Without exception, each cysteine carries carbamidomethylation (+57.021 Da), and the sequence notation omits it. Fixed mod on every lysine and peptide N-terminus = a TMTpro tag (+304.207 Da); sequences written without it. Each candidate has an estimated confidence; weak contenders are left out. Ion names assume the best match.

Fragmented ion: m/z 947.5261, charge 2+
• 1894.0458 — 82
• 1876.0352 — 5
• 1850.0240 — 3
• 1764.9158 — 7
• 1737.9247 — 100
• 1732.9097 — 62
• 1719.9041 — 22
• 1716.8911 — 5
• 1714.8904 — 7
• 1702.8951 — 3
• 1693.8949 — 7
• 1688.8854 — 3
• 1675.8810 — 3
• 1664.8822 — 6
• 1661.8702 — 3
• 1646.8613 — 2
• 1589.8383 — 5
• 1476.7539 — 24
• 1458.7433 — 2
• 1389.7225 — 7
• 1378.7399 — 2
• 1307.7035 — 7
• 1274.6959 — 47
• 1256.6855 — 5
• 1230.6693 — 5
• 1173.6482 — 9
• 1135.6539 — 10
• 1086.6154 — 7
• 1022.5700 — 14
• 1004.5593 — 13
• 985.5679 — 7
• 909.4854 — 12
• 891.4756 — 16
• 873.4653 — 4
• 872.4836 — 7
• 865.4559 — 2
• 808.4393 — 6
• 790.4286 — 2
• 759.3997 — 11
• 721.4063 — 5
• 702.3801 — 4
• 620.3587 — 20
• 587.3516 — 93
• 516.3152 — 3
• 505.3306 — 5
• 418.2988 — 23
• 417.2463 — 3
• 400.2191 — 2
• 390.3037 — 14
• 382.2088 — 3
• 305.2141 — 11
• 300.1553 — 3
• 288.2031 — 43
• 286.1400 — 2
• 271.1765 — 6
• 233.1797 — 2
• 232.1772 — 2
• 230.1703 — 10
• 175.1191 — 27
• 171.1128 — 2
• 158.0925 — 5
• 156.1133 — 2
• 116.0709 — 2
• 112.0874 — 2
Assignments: 112.0874 (imm(R-NH3)); 158.0925 (y1-NH3); 171.1128 (int. IG); 175.1191 (y1); 271.1765 (y2-NH3); 286.1400 (int. IGD); 288.2031 (y2); 300.1553 (int. AVE); 305.2141 (cleaved tag); 390.3037 (a1); 400.2191 (y3-NH3); 417.2463 (y3); 418.2988 (b1); 505.3306 (b2); 516.3152 (y4); 587.3516 (y5); 620.3587 (b3); 702.3801 (y6); 721.4063 (b4); 759.3997 (y7); 790.4286 (b5-H2O); 808.4393 (b5); 872.4836 (y8); 891.4756 (b6-H2O); 909.4854 (b6); 985.5679 (y9); 1004.5593 (b7-H2O); 1022.5700 (b7); 1086.6154 (y10); 1135.6539 (b8); 1173.6482 (y11); 1256.6855 (y12-H2O); 1274.6959 (y12); 1307.7035 (b10); 1378.7399 (b11); 1389.7225 (y13); 1458.7433 (y14-H2O); 1476.7539 (y14); 1894.0458 (prec)
Likeliest peptide: LSDTSTLIGDAVELR, probability 99%
Calculated mass: 1893.0380 Da | Protein's organism: Homo sapiens | Observed mass: 1893.038 Da | Order not fixed by the main ion series: none

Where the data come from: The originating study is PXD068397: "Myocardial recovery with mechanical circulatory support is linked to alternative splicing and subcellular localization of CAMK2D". The biological material was derived from Homo sapiens. Proteins were digested with trypsin. Instrument: Q Exactive HF-X. The peak lists were processed by MaxQuant, which moves fragments of known charge to their 1+ m/z.